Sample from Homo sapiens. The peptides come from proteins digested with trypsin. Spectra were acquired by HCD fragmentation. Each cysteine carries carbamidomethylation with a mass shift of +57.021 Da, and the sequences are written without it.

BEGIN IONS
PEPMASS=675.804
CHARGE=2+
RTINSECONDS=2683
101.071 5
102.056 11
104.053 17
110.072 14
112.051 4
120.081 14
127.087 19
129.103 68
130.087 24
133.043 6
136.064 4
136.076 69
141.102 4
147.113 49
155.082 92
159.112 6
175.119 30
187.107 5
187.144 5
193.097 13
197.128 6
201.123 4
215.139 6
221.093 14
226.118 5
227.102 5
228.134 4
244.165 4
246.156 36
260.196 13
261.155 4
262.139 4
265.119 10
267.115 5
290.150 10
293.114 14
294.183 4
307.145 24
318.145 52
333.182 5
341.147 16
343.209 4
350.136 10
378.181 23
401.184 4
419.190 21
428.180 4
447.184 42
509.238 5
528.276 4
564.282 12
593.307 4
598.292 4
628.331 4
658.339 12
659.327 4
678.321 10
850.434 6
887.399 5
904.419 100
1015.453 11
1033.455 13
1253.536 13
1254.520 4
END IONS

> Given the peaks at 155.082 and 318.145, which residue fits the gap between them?
Taking the difference yields 163.063, in agreement with tyrosine (Y), residue mass 163.063.

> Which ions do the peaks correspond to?
y1 at 147.11 | y2 at 307.15 | y3 at 378.18 | y5 at 564.28 | y6 at 678.32 | y8 at 904.42 | y9 at 1033.46 | y11 at 1253.54 | b2 at 155.08 | b3 at 318.15 | b4 at 447.18 | y1-H2O at 129.10 | y1-NH3 at 130.09 | y8-NH3 at 887.40 | y9-H2O at 1015.45 | a2 at 127.09 | a3 at 290.15 | a4 at 419.19 | int SV-CO at 159.11 | int SV at 187.11 | int GY-CO at 193.10 | int GY at 221.09 | int EP at 227.10 | int YE-CO at 265.12 | int YE at 293.11 | int PEN at 341.15 | int GYE at 350.14 | int PENS at 428.18 | imm E at 102.06 | imm C(cam) at 133.04 | imm Y at 136.08

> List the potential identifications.
PGYEPENSVACK
P(correct): 99%

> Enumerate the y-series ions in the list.
y1, y2, y3, y5, y6, y8, y9 and y11.

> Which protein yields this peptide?
Ephrin type-B receptor 1 (EPHB1, P54762), residues 257 to 268.

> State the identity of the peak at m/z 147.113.
Peak m/z 147.113 -> y1: the last residue (K), charge 1+.

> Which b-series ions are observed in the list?
b2, b3 and b4.